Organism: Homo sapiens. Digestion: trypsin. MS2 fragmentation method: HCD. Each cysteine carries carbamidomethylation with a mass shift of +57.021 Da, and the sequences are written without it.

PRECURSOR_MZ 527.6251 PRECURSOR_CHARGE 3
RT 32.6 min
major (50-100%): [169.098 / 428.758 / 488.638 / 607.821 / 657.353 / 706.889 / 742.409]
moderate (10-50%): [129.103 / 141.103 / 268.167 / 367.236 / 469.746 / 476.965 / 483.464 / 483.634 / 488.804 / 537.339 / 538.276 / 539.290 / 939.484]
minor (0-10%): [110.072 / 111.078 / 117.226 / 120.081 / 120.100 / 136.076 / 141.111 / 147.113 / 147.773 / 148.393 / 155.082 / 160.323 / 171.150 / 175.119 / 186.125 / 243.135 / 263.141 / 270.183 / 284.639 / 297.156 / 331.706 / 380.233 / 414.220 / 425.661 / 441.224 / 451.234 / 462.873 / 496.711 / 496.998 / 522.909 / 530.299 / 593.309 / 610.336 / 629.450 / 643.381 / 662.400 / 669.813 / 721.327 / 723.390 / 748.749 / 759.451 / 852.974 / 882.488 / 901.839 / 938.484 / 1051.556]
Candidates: {"PAVVYIGSAGKPHER": "99%"}
Mods: none | Calculated monoisotopic mass: 1579.8471 Da | Mass error: +4.0 ppm | Explained intensity: 56% | Cleavages seen: 10 of 14 | Species: Homo sapiens | Neutral mass: 1579.853 Da
Fragment annotation:
mz,ion
110.072,immonium H
136.076,immonium Y
141.103,a2+
169.098,b2+
175.119,y1+
186.125,internal GK
263.141,internal VY
268.167,b3+
270.183,internal AVV
367.236,b4+
441.224,y3+
469.746,y9++
530.299,b5+
538.276,y4+
607.821,y11++
643.381,b6+
657.353,y12++
706.889,y13++
723.390,y6+
742.409,y14++
938.484,y9+